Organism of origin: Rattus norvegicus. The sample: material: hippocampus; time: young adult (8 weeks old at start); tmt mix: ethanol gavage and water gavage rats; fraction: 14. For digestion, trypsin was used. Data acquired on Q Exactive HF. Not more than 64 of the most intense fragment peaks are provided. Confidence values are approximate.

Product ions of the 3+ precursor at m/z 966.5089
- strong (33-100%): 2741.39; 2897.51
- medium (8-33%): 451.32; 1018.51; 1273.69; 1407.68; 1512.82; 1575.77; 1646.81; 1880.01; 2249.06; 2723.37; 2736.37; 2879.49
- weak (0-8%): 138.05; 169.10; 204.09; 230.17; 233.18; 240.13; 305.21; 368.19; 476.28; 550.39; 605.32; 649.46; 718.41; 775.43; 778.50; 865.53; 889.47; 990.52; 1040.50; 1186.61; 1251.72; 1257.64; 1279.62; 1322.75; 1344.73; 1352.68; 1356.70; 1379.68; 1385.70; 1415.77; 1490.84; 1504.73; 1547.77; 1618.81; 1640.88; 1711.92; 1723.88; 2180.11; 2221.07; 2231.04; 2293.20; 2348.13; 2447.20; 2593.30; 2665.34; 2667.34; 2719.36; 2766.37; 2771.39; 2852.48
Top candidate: unknown
Observed mass: 2896.505 Da